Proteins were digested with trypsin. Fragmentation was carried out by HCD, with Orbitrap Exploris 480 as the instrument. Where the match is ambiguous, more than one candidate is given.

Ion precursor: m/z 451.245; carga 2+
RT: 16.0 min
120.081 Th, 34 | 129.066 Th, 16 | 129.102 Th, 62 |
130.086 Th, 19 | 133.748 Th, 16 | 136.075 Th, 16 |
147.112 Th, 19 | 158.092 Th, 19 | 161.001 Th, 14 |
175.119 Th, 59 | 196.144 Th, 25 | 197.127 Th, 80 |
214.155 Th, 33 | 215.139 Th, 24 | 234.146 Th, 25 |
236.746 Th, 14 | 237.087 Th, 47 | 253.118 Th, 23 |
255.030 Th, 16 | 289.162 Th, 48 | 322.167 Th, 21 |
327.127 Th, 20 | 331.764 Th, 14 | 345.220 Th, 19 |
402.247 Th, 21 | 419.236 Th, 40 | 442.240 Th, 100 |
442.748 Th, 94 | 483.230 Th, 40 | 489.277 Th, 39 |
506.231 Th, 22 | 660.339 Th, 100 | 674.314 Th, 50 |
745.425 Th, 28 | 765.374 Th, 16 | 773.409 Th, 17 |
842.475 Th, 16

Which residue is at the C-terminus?
Arginine, written R.

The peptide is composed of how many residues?
It contains 9 residues.

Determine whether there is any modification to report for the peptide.
No modification to report.

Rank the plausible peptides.
QLGNSLGGR, very high, 99%

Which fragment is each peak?
y1-NH3: 158.09
y1: 175.12
a2: 214.16
y3: 289.16
y7-NH3 2+: 322.17
y4: 402.25
precursor-H2O 2+: 442.24
y5: 489.28
y7: 660.34

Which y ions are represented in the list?
y1, y3, y4, y5 and y7.

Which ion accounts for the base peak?
It is precursor-H2O 2+ at m/z 442.240: the whole peptide after loss of water.

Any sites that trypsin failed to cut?
No missed sites.

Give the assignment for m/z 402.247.
Ion: y4. m/z: 402.247. Corresponds to the last 4 residues (LGGR), charge 1+.